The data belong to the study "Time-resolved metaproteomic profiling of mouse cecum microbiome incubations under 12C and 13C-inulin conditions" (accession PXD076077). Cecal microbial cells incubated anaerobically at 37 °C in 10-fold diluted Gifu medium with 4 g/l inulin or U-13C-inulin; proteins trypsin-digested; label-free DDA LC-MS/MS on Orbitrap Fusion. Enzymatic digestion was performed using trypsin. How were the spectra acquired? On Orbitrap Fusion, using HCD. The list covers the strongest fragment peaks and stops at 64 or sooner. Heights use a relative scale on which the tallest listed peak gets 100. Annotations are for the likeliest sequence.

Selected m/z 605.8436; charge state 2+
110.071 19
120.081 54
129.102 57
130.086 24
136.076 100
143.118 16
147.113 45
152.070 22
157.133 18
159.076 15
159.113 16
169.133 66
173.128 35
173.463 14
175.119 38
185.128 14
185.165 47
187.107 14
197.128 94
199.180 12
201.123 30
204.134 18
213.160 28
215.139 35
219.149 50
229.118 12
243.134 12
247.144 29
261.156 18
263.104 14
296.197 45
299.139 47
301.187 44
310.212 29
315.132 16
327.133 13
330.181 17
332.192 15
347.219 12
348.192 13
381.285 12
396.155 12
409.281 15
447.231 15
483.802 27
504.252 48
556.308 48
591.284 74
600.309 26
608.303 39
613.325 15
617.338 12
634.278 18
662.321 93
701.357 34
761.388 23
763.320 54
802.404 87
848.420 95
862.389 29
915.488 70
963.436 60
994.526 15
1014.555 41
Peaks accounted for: y1 = 147.11, y2 = 204.13, y3 = 301.19, y7 = 600.31, y8 = 701.36, y9 = 802.40, y10 = 915.49, y11 = 1014.56, y12^2 = 556.31, b2 = 197.13, b3 = 296.20, b4 = 409.28, y1-H2O = 129.10, y1-NH3 = 130.09, y2-NH3 = 187.11, a2 = 169.13, a4 = 381.29, PVI internal = 310.21
Candidate sequences:
#1 VPVITTGAGNPGK, firm, 99%
Chemical formula: C53H91N15O17 | Theoretical neutral mass: 1209.6717 Da | Cleavages seen: 9 of 12 | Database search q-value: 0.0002 | Observed mass: 1209.673 Da